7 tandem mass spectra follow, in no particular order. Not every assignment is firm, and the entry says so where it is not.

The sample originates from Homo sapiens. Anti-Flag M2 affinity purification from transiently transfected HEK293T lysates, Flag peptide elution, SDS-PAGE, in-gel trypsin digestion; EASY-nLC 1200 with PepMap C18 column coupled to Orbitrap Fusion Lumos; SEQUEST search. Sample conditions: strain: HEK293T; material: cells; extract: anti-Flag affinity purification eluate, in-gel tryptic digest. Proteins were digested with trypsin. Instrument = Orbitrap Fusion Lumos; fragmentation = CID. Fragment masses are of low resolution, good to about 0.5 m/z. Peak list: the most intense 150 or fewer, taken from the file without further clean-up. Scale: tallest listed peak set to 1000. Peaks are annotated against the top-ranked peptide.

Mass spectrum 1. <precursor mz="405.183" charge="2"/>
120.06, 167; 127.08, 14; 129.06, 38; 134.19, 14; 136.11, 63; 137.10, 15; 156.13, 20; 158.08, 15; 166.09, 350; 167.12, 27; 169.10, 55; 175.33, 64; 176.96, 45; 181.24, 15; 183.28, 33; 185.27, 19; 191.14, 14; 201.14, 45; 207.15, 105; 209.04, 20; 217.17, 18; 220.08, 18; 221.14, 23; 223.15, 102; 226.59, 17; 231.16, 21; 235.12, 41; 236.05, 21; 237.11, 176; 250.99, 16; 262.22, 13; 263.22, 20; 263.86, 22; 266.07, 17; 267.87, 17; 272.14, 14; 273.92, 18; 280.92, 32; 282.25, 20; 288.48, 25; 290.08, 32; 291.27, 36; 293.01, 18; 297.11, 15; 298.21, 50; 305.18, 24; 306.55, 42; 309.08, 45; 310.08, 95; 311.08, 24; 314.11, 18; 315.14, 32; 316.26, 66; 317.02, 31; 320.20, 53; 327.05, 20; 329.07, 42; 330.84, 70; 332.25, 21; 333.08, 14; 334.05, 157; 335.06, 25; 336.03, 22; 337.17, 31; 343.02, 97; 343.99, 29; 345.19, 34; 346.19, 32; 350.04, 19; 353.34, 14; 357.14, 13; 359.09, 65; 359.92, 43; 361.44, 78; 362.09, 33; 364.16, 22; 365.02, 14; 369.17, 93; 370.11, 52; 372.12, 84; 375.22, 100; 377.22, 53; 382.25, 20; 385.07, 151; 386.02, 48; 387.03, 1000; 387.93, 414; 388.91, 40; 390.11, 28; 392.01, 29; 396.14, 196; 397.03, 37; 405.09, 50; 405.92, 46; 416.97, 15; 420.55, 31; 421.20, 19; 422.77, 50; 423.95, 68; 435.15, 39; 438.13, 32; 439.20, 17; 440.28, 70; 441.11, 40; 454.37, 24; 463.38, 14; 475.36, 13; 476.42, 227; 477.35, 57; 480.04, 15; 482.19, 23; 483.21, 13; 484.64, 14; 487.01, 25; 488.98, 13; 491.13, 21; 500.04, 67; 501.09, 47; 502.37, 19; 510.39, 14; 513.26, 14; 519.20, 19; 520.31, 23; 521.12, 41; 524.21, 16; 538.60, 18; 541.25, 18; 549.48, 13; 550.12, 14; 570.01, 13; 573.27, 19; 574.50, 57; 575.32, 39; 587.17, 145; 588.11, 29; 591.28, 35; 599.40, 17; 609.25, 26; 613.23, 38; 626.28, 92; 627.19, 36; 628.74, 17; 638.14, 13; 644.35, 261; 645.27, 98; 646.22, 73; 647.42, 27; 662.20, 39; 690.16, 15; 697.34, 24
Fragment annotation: 120.06 imm(F), 166.09 y1, 207.15 a2, 223.15 y2, 235.12 b2, 310.08 y3, 372.12 b3, 396.14 prec-H2O^2, 438.13 y4, 482.19 b4-H2O, 587.17 b5, 588.11 b5 13C, 626.28 b6-H2O, 644.35 b6, 645.27 b6 13C
Candidate sequences: {"YAHQSGF": "99%"}
Monoisotopic mass: 808.3504 Da
Bonds covered: 5 of 6

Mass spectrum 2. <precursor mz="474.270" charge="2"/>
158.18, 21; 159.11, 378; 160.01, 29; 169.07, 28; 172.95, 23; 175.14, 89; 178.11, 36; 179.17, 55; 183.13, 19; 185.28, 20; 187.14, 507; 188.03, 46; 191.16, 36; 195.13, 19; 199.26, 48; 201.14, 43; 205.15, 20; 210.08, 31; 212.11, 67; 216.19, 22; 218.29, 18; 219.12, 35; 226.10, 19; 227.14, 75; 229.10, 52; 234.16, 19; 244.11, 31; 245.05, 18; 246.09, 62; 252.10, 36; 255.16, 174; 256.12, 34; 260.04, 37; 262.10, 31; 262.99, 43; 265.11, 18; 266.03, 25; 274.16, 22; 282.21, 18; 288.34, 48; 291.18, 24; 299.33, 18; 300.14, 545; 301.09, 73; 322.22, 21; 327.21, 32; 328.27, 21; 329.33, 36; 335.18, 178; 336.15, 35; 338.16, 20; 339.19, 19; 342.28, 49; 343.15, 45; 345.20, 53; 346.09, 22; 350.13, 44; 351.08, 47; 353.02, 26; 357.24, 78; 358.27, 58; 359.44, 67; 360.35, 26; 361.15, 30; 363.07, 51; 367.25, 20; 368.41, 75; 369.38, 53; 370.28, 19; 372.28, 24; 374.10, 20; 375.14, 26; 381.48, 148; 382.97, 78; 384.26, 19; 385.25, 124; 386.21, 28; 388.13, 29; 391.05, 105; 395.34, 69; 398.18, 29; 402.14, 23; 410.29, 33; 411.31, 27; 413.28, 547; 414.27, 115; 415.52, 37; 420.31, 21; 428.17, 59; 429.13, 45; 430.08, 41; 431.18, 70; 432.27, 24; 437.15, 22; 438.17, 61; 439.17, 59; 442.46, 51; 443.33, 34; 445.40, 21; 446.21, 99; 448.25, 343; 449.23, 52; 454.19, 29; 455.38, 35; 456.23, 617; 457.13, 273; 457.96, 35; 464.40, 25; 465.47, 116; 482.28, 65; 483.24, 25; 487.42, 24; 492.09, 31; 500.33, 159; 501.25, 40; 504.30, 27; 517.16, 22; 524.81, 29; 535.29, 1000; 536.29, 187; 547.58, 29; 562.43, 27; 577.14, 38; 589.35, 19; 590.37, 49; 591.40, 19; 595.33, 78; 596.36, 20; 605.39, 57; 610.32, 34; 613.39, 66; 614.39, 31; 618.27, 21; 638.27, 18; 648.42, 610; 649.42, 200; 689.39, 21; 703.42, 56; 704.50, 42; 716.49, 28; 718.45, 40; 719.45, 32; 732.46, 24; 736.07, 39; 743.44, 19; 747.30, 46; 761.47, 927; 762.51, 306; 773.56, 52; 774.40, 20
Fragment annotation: 159.11 a2, 175.14 y1, 187.14 b2, 300.14 b3, 335.18 y2, 381.48 y6^2, 413.28 b4, 414.27 b4 13C, 448.25 y3, 449.23 y3 13C, 465.47 prec-H2O^2, 482.28 b5-H2O, 483.24 b5-H2O 13C, 500.33 b5, 501.25 b5 13C, 535.29 y4, 536.29 y4 13C, 613.39 b6, 614.39 b6 13C, 648.42 y5, 649.42 y5 13C, 761.47 y6, 762.51 y6 13C
Candidate sequences: {"SVLLSLC(+57.02)R": "99%"}
Monoisotopic mass: 946.5270 Da
Bonds covered: 6 of 7

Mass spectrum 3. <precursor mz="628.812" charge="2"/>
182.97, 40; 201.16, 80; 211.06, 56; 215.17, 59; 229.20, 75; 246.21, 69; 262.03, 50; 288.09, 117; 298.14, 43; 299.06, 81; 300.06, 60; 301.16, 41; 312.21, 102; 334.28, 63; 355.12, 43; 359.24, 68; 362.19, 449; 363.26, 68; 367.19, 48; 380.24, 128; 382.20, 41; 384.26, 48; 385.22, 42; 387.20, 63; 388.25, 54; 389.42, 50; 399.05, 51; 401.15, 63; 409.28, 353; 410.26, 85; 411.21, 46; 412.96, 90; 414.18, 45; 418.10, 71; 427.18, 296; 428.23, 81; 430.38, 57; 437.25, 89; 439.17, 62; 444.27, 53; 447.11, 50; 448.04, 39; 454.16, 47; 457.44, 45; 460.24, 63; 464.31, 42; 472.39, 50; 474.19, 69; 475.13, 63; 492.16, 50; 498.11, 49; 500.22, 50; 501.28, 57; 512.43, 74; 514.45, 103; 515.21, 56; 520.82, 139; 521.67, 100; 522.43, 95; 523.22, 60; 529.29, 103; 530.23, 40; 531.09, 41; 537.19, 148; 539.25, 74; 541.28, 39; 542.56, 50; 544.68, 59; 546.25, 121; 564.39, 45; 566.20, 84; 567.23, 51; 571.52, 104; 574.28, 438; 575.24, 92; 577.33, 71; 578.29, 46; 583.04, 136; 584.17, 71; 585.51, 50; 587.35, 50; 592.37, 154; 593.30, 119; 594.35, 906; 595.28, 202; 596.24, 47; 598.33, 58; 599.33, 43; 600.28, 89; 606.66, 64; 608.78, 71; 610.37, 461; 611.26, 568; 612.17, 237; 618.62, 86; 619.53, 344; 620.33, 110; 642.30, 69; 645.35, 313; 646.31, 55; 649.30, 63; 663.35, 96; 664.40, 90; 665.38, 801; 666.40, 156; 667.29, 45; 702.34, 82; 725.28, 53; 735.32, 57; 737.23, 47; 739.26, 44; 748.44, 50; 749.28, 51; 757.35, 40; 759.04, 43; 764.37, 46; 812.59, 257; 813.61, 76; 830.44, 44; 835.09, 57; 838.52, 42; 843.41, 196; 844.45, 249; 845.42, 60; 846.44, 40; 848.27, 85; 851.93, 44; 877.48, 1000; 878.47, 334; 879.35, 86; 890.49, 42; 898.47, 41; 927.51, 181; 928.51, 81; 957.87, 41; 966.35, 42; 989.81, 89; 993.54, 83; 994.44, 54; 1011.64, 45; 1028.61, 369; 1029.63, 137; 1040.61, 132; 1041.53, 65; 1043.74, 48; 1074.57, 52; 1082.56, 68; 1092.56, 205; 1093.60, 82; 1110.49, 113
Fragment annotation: 201.16 a2, 211.06 b2-H2O, 246.21 y2, 312.21 b3-H2O, 409.28 y3, 410.26 y3 13C, 427.18 b4-H2O, 428.23 b4-H2O 13C, 574.28 b5-H2O, 575.24 b5-H2O 13C, 577.33 y5-NH3, 592.37 b5, 594.35 y5, 595.28 y5 13C, 619.53 prec-H2O^2, 645.35 b6-H2O, 646.31 b6-H2O 13C, 663.35 b6, 665.38 y6, 666.40 y6 13C, 702.34 b7-H2O, 812.59 y7, 813.61 y7 13C, 830.44 b8-H2O, 927.51 y8, 928.51 y8 13C, 993.54 b9-H2O, 1028.61 y9, 1029.63 y9 13C, 1092.56 b10-H2O, 1093.60 b10-H2O 13C, 1110.49 b10
Candidate sequences: {"EVTDFAGQYVK": "99%"}
Monoisotopic mass: 1255.6085 Da
Bonds covered: 8 of 10

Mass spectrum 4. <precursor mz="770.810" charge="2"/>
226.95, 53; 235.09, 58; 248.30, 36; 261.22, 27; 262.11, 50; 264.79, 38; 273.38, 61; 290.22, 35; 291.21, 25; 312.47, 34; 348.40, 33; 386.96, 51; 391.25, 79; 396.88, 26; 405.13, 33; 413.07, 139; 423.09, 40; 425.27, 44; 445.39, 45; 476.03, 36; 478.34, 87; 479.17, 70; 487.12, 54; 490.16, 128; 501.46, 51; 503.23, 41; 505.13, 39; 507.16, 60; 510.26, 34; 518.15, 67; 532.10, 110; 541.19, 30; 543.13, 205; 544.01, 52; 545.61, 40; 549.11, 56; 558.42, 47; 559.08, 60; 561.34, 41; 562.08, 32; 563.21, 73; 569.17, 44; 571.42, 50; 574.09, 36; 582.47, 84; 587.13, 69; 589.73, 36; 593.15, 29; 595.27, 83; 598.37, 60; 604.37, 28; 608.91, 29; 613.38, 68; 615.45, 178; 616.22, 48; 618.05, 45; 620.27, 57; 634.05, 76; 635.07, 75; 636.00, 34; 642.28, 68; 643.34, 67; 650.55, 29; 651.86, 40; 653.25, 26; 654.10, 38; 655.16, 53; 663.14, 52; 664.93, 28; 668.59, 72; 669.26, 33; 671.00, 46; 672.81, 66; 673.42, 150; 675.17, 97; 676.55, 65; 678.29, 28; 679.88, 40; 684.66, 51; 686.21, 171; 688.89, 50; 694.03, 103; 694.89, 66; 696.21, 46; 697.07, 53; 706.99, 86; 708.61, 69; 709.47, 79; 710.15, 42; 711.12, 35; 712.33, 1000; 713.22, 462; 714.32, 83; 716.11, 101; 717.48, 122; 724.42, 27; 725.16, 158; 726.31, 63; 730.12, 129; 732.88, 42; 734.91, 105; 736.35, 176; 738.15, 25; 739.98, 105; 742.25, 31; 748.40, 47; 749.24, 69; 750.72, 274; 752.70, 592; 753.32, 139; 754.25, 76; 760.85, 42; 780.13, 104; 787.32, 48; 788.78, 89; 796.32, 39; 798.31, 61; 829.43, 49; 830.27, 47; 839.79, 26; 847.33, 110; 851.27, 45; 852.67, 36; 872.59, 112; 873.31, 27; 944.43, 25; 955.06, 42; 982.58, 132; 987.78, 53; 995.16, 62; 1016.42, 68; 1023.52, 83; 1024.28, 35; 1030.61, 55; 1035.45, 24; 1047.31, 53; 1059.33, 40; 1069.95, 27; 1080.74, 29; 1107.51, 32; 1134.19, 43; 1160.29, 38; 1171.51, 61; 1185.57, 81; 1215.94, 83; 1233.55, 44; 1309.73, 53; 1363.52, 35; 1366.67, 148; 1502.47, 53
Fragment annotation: 261.22 b2, 290.22 y2, 391.25 y3, 478.34 y4, 501.46 b4-NH3, 615.45 y5, 669.26 b5, 712.33 y6, 713.22 y6 13C, 829.43 b6, 872.59 y7, 1023.52 y8, 1233.55 b10-H2O, 1366.67 b11
Candidate sequences: {"LFQEC(+47.98)C(+57.02)PHSTDR": "90%"}
Monoisotopic mass: 1539.6082 Da
Bonds covered: 9 of 11

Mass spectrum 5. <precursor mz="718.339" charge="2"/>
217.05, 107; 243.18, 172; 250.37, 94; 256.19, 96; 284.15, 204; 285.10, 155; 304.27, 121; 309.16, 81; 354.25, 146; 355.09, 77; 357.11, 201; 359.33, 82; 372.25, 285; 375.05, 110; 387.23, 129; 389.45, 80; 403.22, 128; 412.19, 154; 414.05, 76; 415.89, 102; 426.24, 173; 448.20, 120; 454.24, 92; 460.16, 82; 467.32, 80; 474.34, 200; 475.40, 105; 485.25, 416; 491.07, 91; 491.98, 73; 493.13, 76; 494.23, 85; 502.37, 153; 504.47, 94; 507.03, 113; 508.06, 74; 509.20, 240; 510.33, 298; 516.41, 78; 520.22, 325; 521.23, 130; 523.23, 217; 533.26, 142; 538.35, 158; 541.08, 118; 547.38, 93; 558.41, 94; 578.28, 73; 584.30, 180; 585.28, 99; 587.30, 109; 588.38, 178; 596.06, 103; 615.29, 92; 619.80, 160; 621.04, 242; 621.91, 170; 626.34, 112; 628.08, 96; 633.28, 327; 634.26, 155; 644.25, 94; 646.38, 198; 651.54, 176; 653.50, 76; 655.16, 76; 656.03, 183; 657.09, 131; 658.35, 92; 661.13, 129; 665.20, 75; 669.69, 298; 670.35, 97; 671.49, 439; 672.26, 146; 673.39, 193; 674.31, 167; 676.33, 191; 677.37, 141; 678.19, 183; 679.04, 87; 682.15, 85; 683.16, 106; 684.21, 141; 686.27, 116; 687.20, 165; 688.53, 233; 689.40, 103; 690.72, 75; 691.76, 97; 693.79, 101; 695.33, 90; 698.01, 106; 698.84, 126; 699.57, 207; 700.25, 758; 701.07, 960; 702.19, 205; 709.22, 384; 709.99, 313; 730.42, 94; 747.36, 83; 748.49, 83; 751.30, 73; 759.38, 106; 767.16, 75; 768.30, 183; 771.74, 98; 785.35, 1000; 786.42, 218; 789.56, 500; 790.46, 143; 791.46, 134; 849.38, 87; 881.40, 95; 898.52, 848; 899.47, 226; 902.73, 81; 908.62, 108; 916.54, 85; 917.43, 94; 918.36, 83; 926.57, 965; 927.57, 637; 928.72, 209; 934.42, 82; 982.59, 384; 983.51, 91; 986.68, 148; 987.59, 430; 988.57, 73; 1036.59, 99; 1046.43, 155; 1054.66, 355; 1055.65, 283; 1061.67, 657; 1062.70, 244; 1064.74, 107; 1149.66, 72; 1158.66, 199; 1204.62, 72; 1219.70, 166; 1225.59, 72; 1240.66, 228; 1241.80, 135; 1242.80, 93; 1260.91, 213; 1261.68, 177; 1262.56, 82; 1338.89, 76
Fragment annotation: 217.05 b2, 243.18 y2, 256.19 b3-H2O, 357.11 b4-H2O, 372.25 y3, 375.05 b4, 467.32 y4-H2O, 485.25 y4, 510.33 a5, 520.22 b5-H2O, 521.23 b5-H2O 13C, 538.35 b5, 584.30 y5, 633.28 b6-H2O, 634.26 b6-H2O 13C, 653.50 y6-H2O, 671.49 y6, 709.22 prec-H2O^2, 747.36 b7-H2O, 785.35 y7, 786.42 y7 13C, 898.52 y8, 899.47 y8 13C, 1061.67 y9, 1062.70 y9 13C, 1064.74 b10, 1219.70 y11
Candidate sequences: {"SEGTYLNSVIESH": "99%"}
Monoisotopic mass: 1434.6627 Da
Bonds covered: 9 of 12

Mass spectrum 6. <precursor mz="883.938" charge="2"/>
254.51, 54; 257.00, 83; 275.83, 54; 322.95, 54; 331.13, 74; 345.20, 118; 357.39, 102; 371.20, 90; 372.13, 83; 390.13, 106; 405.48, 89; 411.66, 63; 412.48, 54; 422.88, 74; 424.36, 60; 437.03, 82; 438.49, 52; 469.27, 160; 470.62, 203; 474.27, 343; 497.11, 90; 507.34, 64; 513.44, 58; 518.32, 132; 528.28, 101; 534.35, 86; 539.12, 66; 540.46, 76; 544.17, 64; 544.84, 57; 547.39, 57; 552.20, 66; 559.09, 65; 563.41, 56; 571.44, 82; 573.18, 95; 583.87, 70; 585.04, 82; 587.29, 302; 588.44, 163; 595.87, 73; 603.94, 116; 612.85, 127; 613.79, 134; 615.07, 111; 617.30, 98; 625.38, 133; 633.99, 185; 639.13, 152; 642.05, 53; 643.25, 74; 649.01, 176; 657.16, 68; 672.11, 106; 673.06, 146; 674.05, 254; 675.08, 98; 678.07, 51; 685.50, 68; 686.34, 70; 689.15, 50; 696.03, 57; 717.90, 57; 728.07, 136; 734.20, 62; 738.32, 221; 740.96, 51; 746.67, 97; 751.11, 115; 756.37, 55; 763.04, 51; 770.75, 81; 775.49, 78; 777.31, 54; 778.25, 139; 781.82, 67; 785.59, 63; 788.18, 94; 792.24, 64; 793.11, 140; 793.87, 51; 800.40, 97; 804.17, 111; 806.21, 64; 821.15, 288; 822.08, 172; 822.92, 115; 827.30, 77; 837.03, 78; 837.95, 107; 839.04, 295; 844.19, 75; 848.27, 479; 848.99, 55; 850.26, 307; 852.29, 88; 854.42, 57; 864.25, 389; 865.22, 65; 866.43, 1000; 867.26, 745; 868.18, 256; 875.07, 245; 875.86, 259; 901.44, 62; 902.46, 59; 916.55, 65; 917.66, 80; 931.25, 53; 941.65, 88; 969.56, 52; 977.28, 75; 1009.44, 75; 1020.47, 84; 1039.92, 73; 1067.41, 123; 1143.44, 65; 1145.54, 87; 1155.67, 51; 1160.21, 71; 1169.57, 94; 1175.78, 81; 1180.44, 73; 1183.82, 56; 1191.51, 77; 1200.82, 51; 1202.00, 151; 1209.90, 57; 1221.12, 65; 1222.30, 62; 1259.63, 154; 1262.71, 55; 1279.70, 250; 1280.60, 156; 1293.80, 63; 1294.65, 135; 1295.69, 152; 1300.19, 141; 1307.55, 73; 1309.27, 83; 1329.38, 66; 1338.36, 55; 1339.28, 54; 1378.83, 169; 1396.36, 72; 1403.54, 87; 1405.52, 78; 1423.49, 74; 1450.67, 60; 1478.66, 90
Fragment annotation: 345.20 y3, 371.20 b4-H2O, 474.27 y4, 547.39 a6, 587.29 y5, 685.50 b7-H2O, 848.27 b8-H2O, 866.43 b8, 875.07 prec-H2O^2, 901.44 y8, 1180.44 b11, 1262.71 y11-NH3, 1279.70 y11, 1280.60 y11 13C, 1293.80 b12, 1378.83 y12
Candidate sequences: {"TESAVSQM(+31.99)QSVIELGR": "40%"}

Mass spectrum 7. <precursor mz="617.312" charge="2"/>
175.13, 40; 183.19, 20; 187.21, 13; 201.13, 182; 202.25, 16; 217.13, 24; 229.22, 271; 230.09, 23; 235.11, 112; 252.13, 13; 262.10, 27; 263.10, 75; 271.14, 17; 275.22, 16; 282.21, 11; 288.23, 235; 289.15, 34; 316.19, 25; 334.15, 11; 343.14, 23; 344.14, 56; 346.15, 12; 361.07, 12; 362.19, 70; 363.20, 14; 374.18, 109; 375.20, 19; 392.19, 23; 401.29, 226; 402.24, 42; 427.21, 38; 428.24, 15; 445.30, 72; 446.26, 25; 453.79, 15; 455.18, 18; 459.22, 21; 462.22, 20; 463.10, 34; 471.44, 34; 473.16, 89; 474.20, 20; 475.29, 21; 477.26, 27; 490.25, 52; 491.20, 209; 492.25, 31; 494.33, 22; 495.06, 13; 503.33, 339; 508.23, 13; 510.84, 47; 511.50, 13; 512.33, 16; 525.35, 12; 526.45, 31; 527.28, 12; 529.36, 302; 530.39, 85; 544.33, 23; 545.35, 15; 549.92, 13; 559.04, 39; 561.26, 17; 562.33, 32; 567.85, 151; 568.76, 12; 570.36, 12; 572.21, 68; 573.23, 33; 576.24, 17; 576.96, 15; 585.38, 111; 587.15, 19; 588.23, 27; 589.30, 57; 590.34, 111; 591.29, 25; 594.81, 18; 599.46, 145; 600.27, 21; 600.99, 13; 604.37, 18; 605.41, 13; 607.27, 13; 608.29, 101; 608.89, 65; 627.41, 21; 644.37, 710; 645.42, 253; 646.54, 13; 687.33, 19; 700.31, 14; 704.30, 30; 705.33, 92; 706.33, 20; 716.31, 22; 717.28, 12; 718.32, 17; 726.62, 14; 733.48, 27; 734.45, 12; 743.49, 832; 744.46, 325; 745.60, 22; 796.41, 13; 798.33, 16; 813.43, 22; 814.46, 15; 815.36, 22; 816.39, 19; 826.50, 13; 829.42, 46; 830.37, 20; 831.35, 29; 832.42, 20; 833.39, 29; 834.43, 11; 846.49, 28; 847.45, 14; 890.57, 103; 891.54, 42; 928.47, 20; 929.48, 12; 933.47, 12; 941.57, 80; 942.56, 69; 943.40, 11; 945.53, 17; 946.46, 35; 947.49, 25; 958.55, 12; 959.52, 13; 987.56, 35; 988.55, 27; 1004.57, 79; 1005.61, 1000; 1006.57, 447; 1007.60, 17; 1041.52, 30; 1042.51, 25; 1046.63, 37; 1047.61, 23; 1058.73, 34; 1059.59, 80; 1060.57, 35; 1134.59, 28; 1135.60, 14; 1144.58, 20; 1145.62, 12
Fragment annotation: 175.13 y1, 201.13 a2, 229.22 b2, 288.23 y2, 316.19 a3, 344.14 b3, 401.29 y3, 402.24 y3 13C, 473.16 b4-H2O, 491.20 b4, 492.25 b4 13C, 503.33 y8^2, 529.36 y4, 530.39 y4 13C, 562.33 a5, 567.85 y9^2, 572.21 b5-H2O, 590.34 b5, 591.29 b5 13C, 608.29 prec-H2O^2, 627.41 y5-NH3, 644.37 y5, 645.42 y5 13C, 705.33 b6, 706.33 b6 13C, 743.49 y6, 744.46 y6 13C, 815.36 b7-H2O, 833.39 b7, 834.43 b7 13C, 890.57 y7, 891.54 y7 13C, 946.46 b8, 947.49 b8 13C, 987.56 y8-H2O, 1005.61 y8, 1006.57 y8 13C, 1041.52 b9-H2O, 1059.59 b9, 1060.57 b9 13C, 1134.59 y9, 1135.60 y9 13C
Candidate sequences: {"VEN(+0.98)M(+15.99)VDQLLR": "95%"}
Monoisotopic mass: 1232.6071 Da
Bonds covered: 9 of 9